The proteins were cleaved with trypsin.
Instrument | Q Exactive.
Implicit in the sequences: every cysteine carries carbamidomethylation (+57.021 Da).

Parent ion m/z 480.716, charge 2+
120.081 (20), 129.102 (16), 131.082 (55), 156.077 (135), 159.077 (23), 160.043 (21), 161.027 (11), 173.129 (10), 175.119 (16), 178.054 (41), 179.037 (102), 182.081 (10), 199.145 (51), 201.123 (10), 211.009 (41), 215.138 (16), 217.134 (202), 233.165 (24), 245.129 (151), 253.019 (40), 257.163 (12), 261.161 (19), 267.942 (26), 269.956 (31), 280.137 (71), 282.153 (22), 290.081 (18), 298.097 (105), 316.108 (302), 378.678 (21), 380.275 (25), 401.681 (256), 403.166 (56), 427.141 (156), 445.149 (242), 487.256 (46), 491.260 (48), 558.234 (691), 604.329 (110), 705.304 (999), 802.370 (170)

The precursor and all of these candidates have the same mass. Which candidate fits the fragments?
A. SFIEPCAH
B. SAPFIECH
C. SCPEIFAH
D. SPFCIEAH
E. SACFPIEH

Choice B (SAPFIECH). How many b and y ions match? 1 for A, 7 for B, 1 for C, 1 for D and 4 for E.

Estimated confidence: 99%
Ion assignments: imm. F 120.081, a2 131.082, y1 156.077, b2 159.077, internal PF-28 217.134, internal FI-28 233.165, internal PF 245.129, internal FI 261.161, internal EC 290.081, y2-18 298.097, y2 316.108, y6^2 401.681, internal IEC 403.166, y3-18 427.141, y3 445.149, internal PFIE 487.256, y4 558.234, y5 705.304